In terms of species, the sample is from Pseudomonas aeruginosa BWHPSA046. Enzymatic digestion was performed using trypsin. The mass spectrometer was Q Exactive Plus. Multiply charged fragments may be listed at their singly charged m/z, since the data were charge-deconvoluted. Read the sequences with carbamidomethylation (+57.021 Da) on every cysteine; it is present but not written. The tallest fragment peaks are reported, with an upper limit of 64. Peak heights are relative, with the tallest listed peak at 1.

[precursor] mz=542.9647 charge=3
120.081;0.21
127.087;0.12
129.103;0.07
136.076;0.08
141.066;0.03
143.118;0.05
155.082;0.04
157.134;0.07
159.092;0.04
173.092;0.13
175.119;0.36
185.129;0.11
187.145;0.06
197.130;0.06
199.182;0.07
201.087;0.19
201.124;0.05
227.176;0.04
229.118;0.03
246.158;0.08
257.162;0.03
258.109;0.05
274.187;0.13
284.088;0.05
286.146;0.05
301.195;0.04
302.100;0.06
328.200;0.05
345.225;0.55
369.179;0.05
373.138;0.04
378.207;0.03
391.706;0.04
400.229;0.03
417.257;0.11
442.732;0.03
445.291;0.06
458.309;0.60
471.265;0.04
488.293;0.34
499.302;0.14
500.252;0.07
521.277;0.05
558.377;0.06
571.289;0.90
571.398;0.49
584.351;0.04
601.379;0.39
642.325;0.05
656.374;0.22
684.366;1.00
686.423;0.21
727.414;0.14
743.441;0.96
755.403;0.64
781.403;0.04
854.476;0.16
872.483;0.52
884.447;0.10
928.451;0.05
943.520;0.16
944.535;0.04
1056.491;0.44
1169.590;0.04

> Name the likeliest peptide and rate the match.
DRDLALAEGDLLAVR (near certain)

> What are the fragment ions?
int LA-CO at 157.134, int AE-CO at 173.092, y1 at 175.119, int LA at 185.129, int LL-CO at 199.182, int AE at 201.087, int DL-CO at 201.124, int LL at 227.176, int DL at 229.118, y2-NH3 at 257.162, int AEG at 258.109, y2 at 274.187, int EGD-H2O at 284.088, b5++ at 286.146, int EGD at 302.100, y3-NH3 at 328.200, y3 at 345.225, int AEGD at 373.138, b7++ at 378.207, b8++ at 442.732, y4 at 458.309, b4 at 500.252, b5 at 571.289, y5 at 571.398, a6 at 656.374, b6 at 684.366, y6 at 686.423, a7 at 727.414, y7 at 743.441, b7 at 755.403, y8-H2O at 854.476, y8 at 872.483, b8 at 884.447, y9 at 943.520, b10 at 1056.491, b11 at 1169.590

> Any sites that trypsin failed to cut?
1 missed, following R2.